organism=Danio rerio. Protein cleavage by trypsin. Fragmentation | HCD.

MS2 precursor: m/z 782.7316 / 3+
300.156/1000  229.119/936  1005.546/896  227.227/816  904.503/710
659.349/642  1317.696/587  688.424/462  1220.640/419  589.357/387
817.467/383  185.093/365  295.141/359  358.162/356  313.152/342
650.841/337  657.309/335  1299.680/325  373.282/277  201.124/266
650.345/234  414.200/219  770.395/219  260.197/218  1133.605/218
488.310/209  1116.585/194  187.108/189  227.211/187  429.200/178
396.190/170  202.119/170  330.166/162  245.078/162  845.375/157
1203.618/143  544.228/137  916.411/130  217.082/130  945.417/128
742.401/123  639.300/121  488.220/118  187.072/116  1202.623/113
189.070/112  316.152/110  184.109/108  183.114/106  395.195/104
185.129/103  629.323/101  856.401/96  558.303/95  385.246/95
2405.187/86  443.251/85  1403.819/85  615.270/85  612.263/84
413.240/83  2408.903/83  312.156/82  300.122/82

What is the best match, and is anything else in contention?
LDALEDLMGAPSQTSEVTDLLK (prob. 99%)

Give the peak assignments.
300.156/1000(b3+)  229.119/936(b2+)  1005.546/896(y9+)  227.227/816(?)  904.503/710(y8+)
659.349/642(y12++)  1317.696/587(y12+)  688.424/462(y6+)  1220.640/419(y11+)  589.357/387(y5+)
817.467/383(y7+)  185.093/365(int. PS)  295.141/359(int. PSQ-H2O)  358.162/356(int. LED)  313.152/342(int. PSQ)
650.841/337(y12-NH3++)  657.309/335(b6+)  1299.680/325(y12-H2O+)  373.282/277(y3+)  201.124/266(a2+)
650.345/234(y12-H2O++)  414.200/219(int. PSQT)  770.395/219(b7+)  260.197/218(y2+)  1133.605/218(y10+)
488.310/209(y4+)  1116.585/194(y10-NH3+)  187.108/189(?)  227.211/187(?)  429.200/178(int. DALE)
396.190/170(?)  202.119/170(?)  330.166/162(int. EVT)  245.078/162(int. ED)  845.375/157(?)
1203.618/143(y11-NH3+)  544.228/137(?)  916.411/130(?)  217.082/130(int. SE)  945.417/128(?)
742.401/123(a7+)  639.300/121(b6-H2O+)  488.220/118(?)  187.072/116(int. DA)  1202.623/113(y11-H2O+)
189.070/112(int. MG)  316.152/110(int. SEV)  184.109/108(?)  183.114/106(?)  395.195/104(?)
185.129/103(int. AL)  629.323/101(?)  856.401/96(?)  558.303/95(y10-H2O++)  385.246/95(a4+)
2405.187/86(?)  443.251/85(int. TDLL)  1403.819/85(?)  615.270/85(?)  612.263/84(?)
413.240/83(b4+)  2408.903/83(?)  312.156/82(int. EVT-H2O)  300.122/82(?)

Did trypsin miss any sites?
None present.